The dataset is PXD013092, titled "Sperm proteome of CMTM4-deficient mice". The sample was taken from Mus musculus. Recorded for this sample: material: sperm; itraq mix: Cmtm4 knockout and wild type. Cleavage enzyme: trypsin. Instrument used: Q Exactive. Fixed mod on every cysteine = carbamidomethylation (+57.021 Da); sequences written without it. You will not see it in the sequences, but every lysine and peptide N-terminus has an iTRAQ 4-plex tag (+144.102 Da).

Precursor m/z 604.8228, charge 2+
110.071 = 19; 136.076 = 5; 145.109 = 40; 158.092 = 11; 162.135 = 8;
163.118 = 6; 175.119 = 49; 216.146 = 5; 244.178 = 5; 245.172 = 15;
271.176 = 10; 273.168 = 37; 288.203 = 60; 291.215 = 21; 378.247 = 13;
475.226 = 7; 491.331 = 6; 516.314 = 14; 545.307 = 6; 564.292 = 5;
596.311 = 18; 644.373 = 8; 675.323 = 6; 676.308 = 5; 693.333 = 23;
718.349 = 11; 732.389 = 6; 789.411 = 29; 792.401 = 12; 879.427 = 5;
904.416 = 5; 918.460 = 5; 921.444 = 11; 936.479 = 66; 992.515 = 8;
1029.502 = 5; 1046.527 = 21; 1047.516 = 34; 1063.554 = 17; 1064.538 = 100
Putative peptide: QFGSEVELR
Est. probability: 0.99
Modifications: only the fixed ones; Elemental formula: C50[13C]3H85N14[15N]O17; Theoretical neutral mass: 1207.6319 Da; Precursor error: -0.7 ppm; Matched intensity: 58%
Assigned peaks:
- 145.109: whole tag
- 158.092: y1-NH3
- 175.119: y1
- 245.172: a1
- 271.176: y2-NH3
- 273.168: b1
- 288.203: y2
- 516.314: y4
- 564.292: b4
- 596.311: parent-NH3++
- 675.323: b5-H2O
- 676.308: b5-NH3
- 693.333: b5
- 732.389: y6
- 789.411: y7
- 792.401: b6
- 904.416: b7-NH3
- 918.460: y8-H2O
- 921.444: b7
- 936.479: y8